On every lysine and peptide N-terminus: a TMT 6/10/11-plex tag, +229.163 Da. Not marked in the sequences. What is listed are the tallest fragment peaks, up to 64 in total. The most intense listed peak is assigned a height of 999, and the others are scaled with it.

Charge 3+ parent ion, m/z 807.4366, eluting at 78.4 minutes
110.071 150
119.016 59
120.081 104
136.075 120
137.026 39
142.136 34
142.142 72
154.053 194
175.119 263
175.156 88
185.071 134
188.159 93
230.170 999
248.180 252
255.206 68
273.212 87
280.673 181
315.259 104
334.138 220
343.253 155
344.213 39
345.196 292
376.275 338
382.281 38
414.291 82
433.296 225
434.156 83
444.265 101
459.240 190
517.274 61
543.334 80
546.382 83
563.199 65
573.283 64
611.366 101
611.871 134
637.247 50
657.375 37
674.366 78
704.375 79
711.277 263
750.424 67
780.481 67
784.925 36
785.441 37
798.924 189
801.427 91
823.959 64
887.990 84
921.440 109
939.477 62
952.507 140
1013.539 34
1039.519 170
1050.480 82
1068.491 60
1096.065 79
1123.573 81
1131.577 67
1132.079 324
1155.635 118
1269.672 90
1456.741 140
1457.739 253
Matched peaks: 230.170 (tag ion), 175.119 (y1+), 1039.519 (y15++), 343.253 (b1+), 952.507 (b12++), 921.440 (y7+), 120.081 (immonium F), 315.259 (a1+), 801.427 (parent-H2O+++), 887.990 (b11++), 1050.480 (y8+), 414.291 (b2+), 543.334 (b3+), 704.375 (y9++), 750.424 (b9++), 823.959 (b10++), 939.477 (y13++), 517.274 (y4+), 657.375 (b4+), 785.441 (b5+), 1013.539 (b7+)
Candidates, best first:
  LAENQVEKEFQEVNER - confident
Modified residues: only the fixed ones; Monoisotopic mass: 2419.2749 Da; Bonds covered: 12 of 15; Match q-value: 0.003; Source protein: Plasmodium RESA N-terminal domain-containing protein (PF3D7_0532300, Q8I3F1); Taxon: Plasmodium falciparum; Observed mass: 2419.288 Da; Order not shown by the fragments: V6-E7, V13-E15

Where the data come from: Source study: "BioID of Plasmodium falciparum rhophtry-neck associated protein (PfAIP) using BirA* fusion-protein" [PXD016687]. The sample material stems from Plasmodium falciparum. The study characterises the rhoptry protein ARO and its interacting protein AIP in Plasmodium falciparum and their role in red blood cell invasion. Proximity biotinylation (DiQ-BioID) was used: parasites expressing PfAIP-2xFKBP-GFP and a mCherry-FRB-BirA* ligase were split into rapalog-treated and untreated cultures, biotinylated proteins were enriched and compared by TMT labelling. Sample details: material: schizont-infected erythrocytes; genotype: PfAIP-2xFKBP-GFP with mCherry-FRB-BirA* ligase; extract: streptavidin enrichment of biotinylated proteins; method: TMT labelling, nanoLC-MS/MS Q Exactive Plus, positive DDA; mixed samples: rapalog-treated and untreated. The proteins had been digested by trypsin.